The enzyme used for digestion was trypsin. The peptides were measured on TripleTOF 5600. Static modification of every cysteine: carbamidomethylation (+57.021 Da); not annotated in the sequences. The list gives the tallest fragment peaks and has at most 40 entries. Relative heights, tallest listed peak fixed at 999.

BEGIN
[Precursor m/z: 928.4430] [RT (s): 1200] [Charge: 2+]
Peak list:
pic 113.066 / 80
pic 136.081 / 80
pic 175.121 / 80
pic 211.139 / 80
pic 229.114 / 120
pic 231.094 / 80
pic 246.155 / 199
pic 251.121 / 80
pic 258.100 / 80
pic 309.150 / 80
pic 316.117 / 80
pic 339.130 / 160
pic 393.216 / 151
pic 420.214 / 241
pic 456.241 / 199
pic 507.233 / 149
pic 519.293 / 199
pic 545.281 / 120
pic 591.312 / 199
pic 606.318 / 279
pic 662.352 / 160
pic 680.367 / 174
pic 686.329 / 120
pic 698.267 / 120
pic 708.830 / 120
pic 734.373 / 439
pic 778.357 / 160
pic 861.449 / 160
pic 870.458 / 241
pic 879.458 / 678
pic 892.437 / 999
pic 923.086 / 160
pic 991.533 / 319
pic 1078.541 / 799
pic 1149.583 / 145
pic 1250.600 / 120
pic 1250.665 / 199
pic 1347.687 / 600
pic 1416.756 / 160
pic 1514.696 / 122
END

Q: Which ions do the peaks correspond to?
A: {"y1": 175.121, "b2": 229.114, "y2": 246.155, "y4": 420.214, "internal PTASV": 456.241, "y5": 519.293, "y6": 606.318, "b7-H3PO4": 680.367, "y7": 734.373, "prec-H3PO4^2": 879.458, "y9": 892.437, "y10": 991.533, "y11": 1078.541, "y12": 1149.583, "y14": 1347.687, "y15": 1514.696}

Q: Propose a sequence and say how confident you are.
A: EVLS(ph)PTASVSAQSVSSAR
Probability correct: 99%